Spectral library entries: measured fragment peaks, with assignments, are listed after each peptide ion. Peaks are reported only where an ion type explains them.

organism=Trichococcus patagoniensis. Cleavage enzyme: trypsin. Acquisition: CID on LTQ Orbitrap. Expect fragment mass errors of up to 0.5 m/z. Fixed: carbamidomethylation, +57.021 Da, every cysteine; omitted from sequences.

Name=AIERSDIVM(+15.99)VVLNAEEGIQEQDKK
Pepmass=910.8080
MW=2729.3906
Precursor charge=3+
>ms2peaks
- mz[516.20]=309 b9++
- mz[565.60]=419 b10++
- mz[694.78]=186 y12++
- mz[764.23]=428 b14++
- mz[945.22]=293 y8
- mz[1031.32]=390 b9
- mz[1130.44]=505 b10
- mz[1131.45]=206 b10 13C
- mz[1203.41]=273 y10
- mz[1228.40]=412 b22++
- mz[1229.53]=999 b11
- mz[1230.59]=173 b11 13C
- mz[1274.27]=233 y11
- mz[1342.47]=359 b12
- mz[1388.27]=340 y12
- mz[1501.40]=249 y13
Estimated probability: 0.99

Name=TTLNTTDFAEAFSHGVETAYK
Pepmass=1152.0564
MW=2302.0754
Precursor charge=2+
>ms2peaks
- mz[482.31]=293 y4
- mz[611.41]=203 y5
- mz[767.44]=190 y7
- mz[947.55]=269 b9-H2O
- mz[991.40]=466 y9
- mz[994.54]=205 y18++
- mz[1051.02]=999 y19++
- mz[1101.96]=273 y20++
- mz[1138.27]=432 y10
- mz[1143.13]=197 prec-H2O++
- mz[1209.51]=852 y11
- mz[1210.63]=255 y11 13C
- mz[1338.82]=243 y12
- mz[1392.45]=250 y13-NH3
- mz[1536.45]=181 b14
- mz[1556.53]=998 y14
- mz[1557.57]=539 y14 13C
- mz[1671.40]=390 y15
- mz[1692.60]=580 b16
- mz[1772.61]=285 y16
- mz[1993.76]=167 b19
Estimated probability: 0.99

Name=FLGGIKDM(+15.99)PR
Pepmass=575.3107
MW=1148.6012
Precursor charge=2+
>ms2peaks
- mz[233.03]=103 a2
- mz[374.93]=116 b4
- mz[416.72]=94 y7++
- mz[419.22]=441 y3
- mz[445.25]=999 y8++
- mz[460.13]=217 a5
- mz[488.05]=130 b5
- mz[501.90]=337 y9++
- mz[534.29]=350 y4
- mz[566.41]=180 prec-H2O++
- mz[598.45]=91 b6-H2O
- mz[662.24]=642 y5
- mz[663.42]=48 y5 13C
- mz[713.20]=67 b7-H2O
- mz[731.36]=383 b7
- mz[732.37]=52 b7 13C
- mz[775.46]=99 y6
- mz[832.29]=114 y7
- mz[889.35]=785 y8
- mz[890.38]=102 y8 13C
Estimated probability: 0.99